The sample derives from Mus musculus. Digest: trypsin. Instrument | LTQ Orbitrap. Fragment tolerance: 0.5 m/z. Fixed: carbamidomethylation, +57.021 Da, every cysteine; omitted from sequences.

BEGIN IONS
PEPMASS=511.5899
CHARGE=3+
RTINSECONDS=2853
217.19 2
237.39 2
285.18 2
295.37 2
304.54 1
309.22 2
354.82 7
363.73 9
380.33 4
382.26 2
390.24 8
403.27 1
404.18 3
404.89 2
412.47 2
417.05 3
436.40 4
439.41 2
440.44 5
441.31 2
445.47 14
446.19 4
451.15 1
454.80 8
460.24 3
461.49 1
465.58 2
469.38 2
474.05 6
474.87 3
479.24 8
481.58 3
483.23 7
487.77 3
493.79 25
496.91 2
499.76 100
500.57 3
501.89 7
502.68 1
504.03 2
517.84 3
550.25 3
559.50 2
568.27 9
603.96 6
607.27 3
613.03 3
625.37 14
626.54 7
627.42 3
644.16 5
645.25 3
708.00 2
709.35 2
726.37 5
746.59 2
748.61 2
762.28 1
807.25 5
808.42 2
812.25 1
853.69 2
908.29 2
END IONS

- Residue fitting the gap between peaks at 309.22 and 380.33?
  The residue matching the gap of 71.11 is alanine (A), residue mass 71.04.

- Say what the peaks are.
    309.22 y3 +VGK(+6)
  380.33 y4 +A
  568.27 y6 +ST
  625.37 y7 +G
  726.37 y8 +T
  363.73 y8^2
  445.47 y9^2 +Y
  644.16 b5
  807.25 b6 +Y
  908.29 b7 +T
  454.80 b7^2
  483.23 b8^2 +G
  550.25 y6-18
  626.54 y7 M+1
  645.25 b5 M+1
  808.42 b6 M+1

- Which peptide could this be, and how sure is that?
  {"FDHIMYTGSTAVGK(+6)": "99%"}